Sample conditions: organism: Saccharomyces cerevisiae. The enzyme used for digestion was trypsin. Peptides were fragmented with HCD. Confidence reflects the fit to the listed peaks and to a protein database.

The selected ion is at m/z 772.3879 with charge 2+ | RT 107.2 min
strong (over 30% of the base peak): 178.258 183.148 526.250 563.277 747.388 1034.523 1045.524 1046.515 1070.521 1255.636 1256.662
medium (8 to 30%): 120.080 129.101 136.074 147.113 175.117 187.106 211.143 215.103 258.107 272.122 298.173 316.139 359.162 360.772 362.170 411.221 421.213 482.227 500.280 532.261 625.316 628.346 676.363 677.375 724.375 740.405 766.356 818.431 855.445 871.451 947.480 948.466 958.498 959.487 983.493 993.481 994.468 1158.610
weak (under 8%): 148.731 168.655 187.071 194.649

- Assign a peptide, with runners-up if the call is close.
  SSNPISSFVVDTYK
Estimated probability: 0.99

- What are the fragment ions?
  120.080 imm(F), 129.101 y1-H2O, 136.074 imm(Y), 147.113 y1, 298.173 int(PIS), 411.221 y3, 482.227 b5-NH3, 526.250 y4, 625.316 y5, 724.375 y6, 871.451 y7, 958.498 y8, 1045.524 y9, 1158.610 y10, 1255.636 y11

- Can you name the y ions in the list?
  y1, y3, y4, y5, y6, y7, y8, y9, y10 and y11.

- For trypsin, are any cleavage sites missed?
  Zero.